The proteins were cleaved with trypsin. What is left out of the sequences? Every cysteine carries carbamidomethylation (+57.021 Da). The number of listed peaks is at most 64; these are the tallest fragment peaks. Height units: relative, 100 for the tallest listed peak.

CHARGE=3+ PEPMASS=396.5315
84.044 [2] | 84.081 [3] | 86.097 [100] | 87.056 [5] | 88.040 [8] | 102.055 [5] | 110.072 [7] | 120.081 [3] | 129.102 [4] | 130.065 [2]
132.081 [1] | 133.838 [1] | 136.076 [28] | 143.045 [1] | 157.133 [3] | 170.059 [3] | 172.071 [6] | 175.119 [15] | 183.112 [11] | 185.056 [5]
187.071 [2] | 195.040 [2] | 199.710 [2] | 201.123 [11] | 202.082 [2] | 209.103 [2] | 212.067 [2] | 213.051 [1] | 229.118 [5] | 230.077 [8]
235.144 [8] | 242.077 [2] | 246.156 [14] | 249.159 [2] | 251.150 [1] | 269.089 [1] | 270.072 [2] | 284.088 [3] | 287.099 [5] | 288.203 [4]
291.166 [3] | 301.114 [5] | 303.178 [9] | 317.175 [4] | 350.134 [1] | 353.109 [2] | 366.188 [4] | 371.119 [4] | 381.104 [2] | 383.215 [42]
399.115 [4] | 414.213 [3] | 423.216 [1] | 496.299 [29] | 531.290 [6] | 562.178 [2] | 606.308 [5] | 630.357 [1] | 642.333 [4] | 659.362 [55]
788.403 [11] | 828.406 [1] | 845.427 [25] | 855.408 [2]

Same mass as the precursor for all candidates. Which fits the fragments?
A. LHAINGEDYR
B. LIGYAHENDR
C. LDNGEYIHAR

Choice C, LDNGEYIHAR. Matched b and y ions: 2 for A, 1 for B and 9 for C.

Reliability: 99%
Peak labels: imm(E-H2O) at 84.044; imm(L/I) at 86.097; imm(N) at 87.056; imm(D) at 88.040; imm(E) at 102.055; imm(H) at 110.072; imm(Y) at 136.076; int. NG at 172.071; y1 at 175.119; int. GE at 187.071; a2 at 201.123; int. DN-CO at 202.082; int. HA at 209.103; b2 at 229.118; int. DN at 230.077; y2 at 246.156; int. IH at 251.150; int. DNG at 287.099; int. NGE at 301.114; int. GEY at 350.134; y3-NH3 at 366.188; y3 at 383.215; y7-H2O++ at 414.213; y7++ at 423.216; y4 at 496.299; y5-NH3 at 642.333; y5 at 659.362; y6 at 788.403; y7-NH3 at 828.406; y7 at 845.427